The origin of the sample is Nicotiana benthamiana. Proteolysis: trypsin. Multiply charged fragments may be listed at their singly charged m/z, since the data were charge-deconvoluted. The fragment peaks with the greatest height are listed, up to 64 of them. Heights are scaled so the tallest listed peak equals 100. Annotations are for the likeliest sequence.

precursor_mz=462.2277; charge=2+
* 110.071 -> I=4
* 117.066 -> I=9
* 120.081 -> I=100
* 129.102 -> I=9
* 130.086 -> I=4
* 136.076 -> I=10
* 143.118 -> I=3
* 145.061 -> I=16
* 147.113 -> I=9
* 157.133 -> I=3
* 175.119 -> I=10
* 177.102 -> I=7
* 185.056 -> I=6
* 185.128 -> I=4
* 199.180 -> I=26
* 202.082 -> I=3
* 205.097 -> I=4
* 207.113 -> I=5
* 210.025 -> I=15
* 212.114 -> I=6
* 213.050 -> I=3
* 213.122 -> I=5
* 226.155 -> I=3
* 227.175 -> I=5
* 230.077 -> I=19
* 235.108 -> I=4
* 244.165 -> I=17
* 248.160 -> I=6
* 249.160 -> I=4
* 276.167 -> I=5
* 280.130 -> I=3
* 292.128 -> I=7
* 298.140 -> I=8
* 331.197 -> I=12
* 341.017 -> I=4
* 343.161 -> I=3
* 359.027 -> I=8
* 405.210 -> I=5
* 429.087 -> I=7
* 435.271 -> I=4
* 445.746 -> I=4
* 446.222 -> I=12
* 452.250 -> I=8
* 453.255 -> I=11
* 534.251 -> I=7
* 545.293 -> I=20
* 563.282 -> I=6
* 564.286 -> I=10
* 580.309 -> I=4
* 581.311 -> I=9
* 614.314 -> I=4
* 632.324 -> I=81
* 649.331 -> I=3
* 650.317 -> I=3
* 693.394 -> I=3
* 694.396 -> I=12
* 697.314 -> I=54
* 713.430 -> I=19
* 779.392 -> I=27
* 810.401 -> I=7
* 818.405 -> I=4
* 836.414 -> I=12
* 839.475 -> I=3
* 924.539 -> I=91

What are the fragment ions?
147.113 y1 +K | 244.165 y2 +P | 331.197 y3 +S | 446.222 y4 +D | 545.293 y5 +V | 632.324 y6 +S | 779.392 y7 +F | 836.414 y8 +G | 145.061 b2 +SG | 292.128 b3 +F | 129.102 y1-H2O | 130.086 y1-NH3 | 226.155 y2-H2O | 614.314 y6-H2O | 818.405 y8-H2O | 117.066 a2 | 177.102 int. GF-CO | 205.097 int. GF | 207.113 int. FS-CO | 235.108 int. FS | 120.081 immonium F

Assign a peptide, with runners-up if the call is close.
SGFSVDSPK [99%]

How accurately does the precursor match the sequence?
A theoretical m/z of 462.2271 puts the error at +1.3 ppm.

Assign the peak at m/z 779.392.
You are looking at y7 at m/z 779.392, which corresponds to the last 7 residues (FSVDSPK), charge 1+.